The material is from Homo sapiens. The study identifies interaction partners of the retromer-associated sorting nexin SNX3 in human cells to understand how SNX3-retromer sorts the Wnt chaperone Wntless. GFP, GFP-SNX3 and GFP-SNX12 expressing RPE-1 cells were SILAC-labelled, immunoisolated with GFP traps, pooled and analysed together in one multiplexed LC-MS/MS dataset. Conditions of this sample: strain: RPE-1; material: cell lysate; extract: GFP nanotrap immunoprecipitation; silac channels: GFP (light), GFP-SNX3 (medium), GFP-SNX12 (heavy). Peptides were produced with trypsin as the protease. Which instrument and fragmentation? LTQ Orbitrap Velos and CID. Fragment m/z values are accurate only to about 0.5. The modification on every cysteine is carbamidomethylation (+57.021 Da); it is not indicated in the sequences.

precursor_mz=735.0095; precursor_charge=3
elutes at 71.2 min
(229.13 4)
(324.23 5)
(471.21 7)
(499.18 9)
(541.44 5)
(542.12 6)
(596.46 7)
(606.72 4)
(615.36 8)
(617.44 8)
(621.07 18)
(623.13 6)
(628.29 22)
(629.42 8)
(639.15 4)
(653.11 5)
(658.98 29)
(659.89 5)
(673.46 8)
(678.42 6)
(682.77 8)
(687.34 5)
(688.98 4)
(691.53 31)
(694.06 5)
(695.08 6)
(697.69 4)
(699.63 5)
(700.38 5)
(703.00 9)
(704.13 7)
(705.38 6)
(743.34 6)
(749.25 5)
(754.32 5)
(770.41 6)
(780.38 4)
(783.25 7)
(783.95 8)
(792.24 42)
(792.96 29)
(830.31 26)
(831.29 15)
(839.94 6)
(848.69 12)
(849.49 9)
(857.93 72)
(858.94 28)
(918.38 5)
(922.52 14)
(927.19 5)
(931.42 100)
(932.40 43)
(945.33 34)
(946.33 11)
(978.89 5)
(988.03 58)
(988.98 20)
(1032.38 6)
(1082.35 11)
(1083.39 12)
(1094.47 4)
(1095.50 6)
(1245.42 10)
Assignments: y5 at 499.18, y6 at 628.29, y7 at 743.34, y8 at 830.31, y9 at 945.33, y10 at 1082.35, y11 at 1245.42, y11²⁺ at 623.13, y12²⁺ at 691.53, y14²⁺ at 792.24, y15²⁺ at 857.93, y16²⁺ at 931.42, y17²⁺ at 988.03, y17³⁺ at 658.98, b2 at 229.13, b11²⁺ at 687.34, y16-H2O²⁺ at 922.52, y17-H2O²⁺ at 978.89, b4-H2O at 471.21, y6 isotope at 629.42, y8 isotope at 831.29, y9 isotope at 946.33
Best hit: EVIFMSDK[+8.0142]YHDSDEATAAR[+10.0083]
Confidence: 0.99
PTMs: a heavy SILAC label on K8 and a heavy SILAC label on R19
Calculated monoisotopic mass: 2202.0018 Da
Share of listed intensity explained: 59%
Bond coverage: 12 of 18
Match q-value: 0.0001
Protein's organism: Homo sapiens
Measured neutral mass: 2202.007 Da
Stretches of unproven order: E1-V2, S6-D7, A15-R19